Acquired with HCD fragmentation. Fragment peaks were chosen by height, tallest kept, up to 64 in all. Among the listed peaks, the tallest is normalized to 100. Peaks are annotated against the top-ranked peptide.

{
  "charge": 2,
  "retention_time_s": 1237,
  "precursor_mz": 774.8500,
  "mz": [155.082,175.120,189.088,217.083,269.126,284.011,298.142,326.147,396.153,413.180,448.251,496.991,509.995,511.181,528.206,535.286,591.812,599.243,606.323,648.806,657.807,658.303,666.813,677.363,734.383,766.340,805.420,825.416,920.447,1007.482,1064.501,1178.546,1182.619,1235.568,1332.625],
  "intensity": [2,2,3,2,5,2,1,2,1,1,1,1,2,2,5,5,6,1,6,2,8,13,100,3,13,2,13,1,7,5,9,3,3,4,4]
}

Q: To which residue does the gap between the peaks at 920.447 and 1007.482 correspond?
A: Taking the difference yields 87.035, in agreement with serine (S), residue mass 87.032.

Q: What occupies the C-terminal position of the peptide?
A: That is arginine (R).

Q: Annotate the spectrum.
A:
* 175.120 = y1 +R
* 448.251 = y4 +TTA
* 535.286 = y5 +S
* 606.323 = y6 +A
* 677.363 = y7 +A
* 734.383 = y8 +G
* 805.420 = y9 +A
* 920.447 = y10 +D
* 1007.482 = y11 +S
* 1064.501 = y12 +G
* 1178.546 = y13 +N
* 1235.568 = y14 +G
* 1332.625 = y15 +P
* 666.813 = y15^2+
* 217.083 = b2 +SE
* 657.807 = y15-H2O^2+
* 658.303 = y15-NH3^2+
* 189.088 = a2
* 766.340 = precursor-NH3^2+
* 155.082 = internal PG
* 269.126 = internal PGN
* 326.147 = internal PGNG
* 413.180 = internal PGNGS
* 528.206 = internal PGNGSD

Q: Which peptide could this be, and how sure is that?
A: SEPGNGSDAGAASTTAR
Probability: 0.99
Lower-ranked matches: n/a

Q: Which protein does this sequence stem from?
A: Short-chain specific acyl-CoA dehydrogenase, mitochondrial (ACADS, P16219), residues 155 to 171.

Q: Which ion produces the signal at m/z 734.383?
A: The identity of the m/z 734.383 peak is y8: the last 8 residues (GAASTTAR), charge 1+.

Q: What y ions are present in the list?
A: y1, y4, y5, y6, y7, y8, y9, y10, y11, y12, y13, y14 and y15.